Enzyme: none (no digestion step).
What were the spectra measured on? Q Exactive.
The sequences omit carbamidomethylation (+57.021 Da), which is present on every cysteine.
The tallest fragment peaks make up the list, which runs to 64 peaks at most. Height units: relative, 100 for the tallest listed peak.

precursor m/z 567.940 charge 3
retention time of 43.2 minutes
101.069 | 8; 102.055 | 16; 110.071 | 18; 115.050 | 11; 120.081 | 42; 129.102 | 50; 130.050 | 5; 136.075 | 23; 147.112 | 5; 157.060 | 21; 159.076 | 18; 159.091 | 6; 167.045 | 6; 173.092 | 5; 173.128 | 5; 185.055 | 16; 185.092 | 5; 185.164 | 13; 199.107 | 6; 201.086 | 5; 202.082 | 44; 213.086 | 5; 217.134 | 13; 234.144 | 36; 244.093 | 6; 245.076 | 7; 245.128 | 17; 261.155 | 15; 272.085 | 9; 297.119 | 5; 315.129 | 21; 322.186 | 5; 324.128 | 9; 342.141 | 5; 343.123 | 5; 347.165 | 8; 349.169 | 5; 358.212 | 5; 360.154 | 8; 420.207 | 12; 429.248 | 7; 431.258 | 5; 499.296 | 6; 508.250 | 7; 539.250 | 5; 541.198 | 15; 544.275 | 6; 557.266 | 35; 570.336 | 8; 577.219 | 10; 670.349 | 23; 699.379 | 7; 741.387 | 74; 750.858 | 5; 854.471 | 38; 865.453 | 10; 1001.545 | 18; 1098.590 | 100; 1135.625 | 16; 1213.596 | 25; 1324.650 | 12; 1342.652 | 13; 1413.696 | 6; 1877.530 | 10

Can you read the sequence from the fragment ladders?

The precursor appears at m/z 567.940 with charge 3+; its neutral mass is 1700.798 Da.

y series, C-terminal end first, starting from the mass of water plus a proton (19.018):
y1 147.112: +128.094 = K
y2 234.144: +87.032 = S
y3 349.169: +115.025 = D
y4 420.207: +71.038 = A
y5 557.266: +137.059 = H
y6 670.349: +113.083 = L/I
y7 741.387: +71.038 = A
y8 854.471: +113.084 = L/I
y9 1001.545: +147.074 = F
y10 1098.590: +97.045 = P
y12 1342.652: +244.062 = a gap, perhaps D + E
y13 1413.696: +71.044 = A
Last y ion to whole peptide (MH+): 288.11 = a gap, perhaps C(+57.02) + K

Reading the b ions from the N-terminus, with a proton (1.007) as the start:
b2 202.082: +201.075 = a gap, perhaps N + S
b4 360.154: +158.072 = a gap, perhaps A + S, or G + T

The complement of y 1413.696 lies 87.03 from b 202.082: S

These steps get as far as <201.075>SA<244.062>PFLALHADSK, leaving the gaps open. Any L could be I.

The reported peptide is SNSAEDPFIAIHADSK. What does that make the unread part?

201.075 Da is SN, whose residues add up to 201.075.
244.062 Da is ED, whose residues add up to 244.070.
The whole peptide comes to 1700.801 Da, against 1700.798 measured.

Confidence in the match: confident, 99%
Identified fragments: 102.055 Imm-E | 110.071 Imm-H | 120.081 Imm-F | 129.102 y1-H2O | 147.112 y1 | 159.076 SA internal | 173.092 AE-CO internal | 185.055 b2-NH3 | 185.092 DP-CO internal | 201.086 AE internal | 202.082 b2 | 213.086 DP internal | 217.134 PF-CO internal | 234.144 y2 | 245.076 ED internal | 245.128 PF internal | 272.085 b3-NH3 | 322.186 AIH internal | 324.128 HAD internal | 342.141 b4-H2O | 343.123 b4-NH3 | 349.169 y3 | 358.212 PFI internal | 360.154 b4 | 420.207 y4 | 429.248 PFIA internal | 539.250 y5-H2O | 557.266 y5 | 670.349 y6 | 741.387 y7 | 854.471 y8 | 1001.545 y9 | 1098.590 y10 | 1324.650 y12-H2O | 1342.652 y12 | 1413.696 y13